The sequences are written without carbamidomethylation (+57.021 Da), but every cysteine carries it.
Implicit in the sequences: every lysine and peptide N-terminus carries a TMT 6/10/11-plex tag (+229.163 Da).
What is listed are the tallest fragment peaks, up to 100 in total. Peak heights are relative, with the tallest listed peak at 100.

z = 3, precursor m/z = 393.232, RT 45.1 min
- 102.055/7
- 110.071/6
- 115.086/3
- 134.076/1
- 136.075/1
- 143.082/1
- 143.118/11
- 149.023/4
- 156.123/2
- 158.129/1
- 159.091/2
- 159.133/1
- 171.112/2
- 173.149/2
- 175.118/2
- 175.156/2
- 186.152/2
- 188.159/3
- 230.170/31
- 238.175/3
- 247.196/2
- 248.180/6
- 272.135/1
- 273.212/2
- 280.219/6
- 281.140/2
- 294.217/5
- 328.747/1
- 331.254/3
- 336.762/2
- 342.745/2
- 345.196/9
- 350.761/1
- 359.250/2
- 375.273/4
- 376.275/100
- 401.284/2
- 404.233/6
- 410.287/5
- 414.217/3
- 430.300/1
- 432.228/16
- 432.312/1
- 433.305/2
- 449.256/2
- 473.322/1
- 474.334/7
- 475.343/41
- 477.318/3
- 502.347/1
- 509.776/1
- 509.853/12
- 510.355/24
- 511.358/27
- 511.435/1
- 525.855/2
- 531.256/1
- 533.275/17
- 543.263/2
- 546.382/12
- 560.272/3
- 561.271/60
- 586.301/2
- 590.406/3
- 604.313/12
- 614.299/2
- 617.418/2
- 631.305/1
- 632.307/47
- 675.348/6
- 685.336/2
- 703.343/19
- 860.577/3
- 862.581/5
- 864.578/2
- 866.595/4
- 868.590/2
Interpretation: DSEAAVK - very strong, 99%
Mods: only the fixed ones
Chemical formula: C45[13C]8H90N10[15N]2O17
Bond coverage: 6 of 6
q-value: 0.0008
Precursor neutral mass: 1176.674 Da
Order taken from the database: none
Identified fragments: 102.055 [imm. E]; 115.086 [internal-AA-CO]; 143.082 [internal-AA]; 143.118 [internal-AV-CO]; 171.112 [internal-AV]; 230.170 [whole tag]; 238.175 [y2 2+]; 345.196 [b1]; 359.250 [y1-NH3]; 376.275 [y1]; 404.233 [a2]; 414.217 [b2-H2O]; 432.228 [b2]; 475.343 [y2]; 533.275 [a3]; 543.263 [b3-H2O]; 546.382 [y3]; 561.271 [b3]; 604.313 [a4]; 614.299 [b4-H2O]; 617.418 [y4]; 632.307 [b4]; 675.348 [a5]; 685.336 [b5-H2O]; 703.343 [b5]

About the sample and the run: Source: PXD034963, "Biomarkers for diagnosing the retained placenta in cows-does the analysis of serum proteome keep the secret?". Derived from Bos taurus. Experimental condition: material: serum; time: 12-24 h after calving; mixed groups: retained placenta and physiologic puerperium samples plus pooled internal standard. Proteolysis: trypsin. What were the spectra measured on? Q Exactive.